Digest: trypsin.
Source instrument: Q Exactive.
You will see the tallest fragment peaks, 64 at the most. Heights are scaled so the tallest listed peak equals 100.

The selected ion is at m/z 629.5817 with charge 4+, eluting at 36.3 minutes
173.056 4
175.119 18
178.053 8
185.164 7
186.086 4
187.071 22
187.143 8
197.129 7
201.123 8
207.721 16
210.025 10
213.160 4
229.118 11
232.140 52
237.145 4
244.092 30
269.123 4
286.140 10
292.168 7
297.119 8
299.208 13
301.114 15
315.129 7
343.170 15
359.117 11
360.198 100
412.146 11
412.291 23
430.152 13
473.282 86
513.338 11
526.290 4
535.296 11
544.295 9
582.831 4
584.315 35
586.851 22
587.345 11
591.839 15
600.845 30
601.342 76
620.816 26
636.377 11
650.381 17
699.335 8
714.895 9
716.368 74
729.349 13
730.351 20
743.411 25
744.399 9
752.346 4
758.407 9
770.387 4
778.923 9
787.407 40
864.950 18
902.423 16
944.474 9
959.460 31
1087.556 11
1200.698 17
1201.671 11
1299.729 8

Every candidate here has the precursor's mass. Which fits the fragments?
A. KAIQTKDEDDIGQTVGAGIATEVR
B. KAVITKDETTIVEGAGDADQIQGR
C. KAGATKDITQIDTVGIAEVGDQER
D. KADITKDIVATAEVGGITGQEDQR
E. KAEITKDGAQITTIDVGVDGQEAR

B, KAVITKDETTIVEGAGDADQIQGR. Series b and y, matched ions: 3 for A, 22 for B, 1 for C, 1 for D and 1 for E.

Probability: 0.99
Labelled peaks: int GD 173.056 | y1 175.119 | int VI-CO 185.164 | int QG 186.086 | int EG 187.071 | int VE-CO 201.123 | int VI 213.160 | int VE 229.118 | y2 232.140 | y4++ 237.145 | int DQ 244.092 | int VEG 286.140 | b3 299.208 | int GAGD 301.114 | int ADQ 315.129 | y3-NH3 343.170 | int GDAD 359.117 | y3 360.198 | b4 412.291 | y4 473.282 | b5 513.338 | b10-H2O++ 535.296 | b10++ 544.295 | y5-NH3 584.315 | b11-H2O++ 591.839 | b11++ 600.845 | y5 601.342 | b12++ 650.381 | y6-NH3 699.335 | b13++ 714.895 | y6 716.368 | b14++ 743.411 | y7-NH3 770.387 | b15++ 778.923 | y7 787.407 | b17++ 864.950 | y8 902.423 | y9 959.460 | b11 1200.698 | b12 1299.729